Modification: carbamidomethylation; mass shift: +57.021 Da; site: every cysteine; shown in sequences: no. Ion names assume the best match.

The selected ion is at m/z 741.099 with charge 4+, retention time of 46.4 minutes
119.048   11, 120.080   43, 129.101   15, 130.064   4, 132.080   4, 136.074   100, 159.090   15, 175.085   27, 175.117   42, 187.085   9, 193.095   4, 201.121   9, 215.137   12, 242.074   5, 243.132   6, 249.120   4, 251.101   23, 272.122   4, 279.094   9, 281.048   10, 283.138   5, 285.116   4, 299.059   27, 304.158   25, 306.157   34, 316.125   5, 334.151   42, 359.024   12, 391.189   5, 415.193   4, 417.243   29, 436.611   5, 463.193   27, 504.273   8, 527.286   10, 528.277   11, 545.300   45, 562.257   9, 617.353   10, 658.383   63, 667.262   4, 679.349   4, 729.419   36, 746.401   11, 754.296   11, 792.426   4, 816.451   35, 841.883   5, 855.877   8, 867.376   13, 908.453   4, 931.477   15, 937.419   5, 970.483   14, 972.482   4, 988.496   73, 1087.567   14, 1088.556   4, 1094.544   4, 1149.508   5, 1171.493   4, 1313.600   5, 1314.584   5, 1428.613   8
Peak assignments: immonium F 120.08; immonium Y 136.07; immonium W 159.09; y1 175.12; internal-IS 201.12; internal-LE-28 215.14; internal-LE 243.13; internal-VGD 272.12; internal-PAGG 283.14; y2 304.16; a2 306.16; internal-WE 316.13; b2 334.15; internal-WEV 415.19; y3 417.24; b3 463.19; y4-18 527.29; y4-17 528.28; y4 545.30; b4 562.26; y5 658.38; y6 729.42; y7 816.45; b16^2+ 855.88; y8 931.48; b17^2+ 937.42; y9-18 970.48; y9 988.50; y10 1087.57; b11 1313.60
Call: FWEVISDEHGIDPAGGYVGDSALQLER selected as M+1 (prob. 90%)
PTMs: none | Monoisotopic mass: 2959.3988 Da | Matched intensity: 72% | Bond coverage: 15 of 26 | Protein: Tubulin beta-6 chain (TUBB6, Q9BUF5) | Position in protein: 20-46

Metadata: The sample comes from Homo sapiens. Enzymatic digestion was performed using trypsin. Ions fragmented via HCD.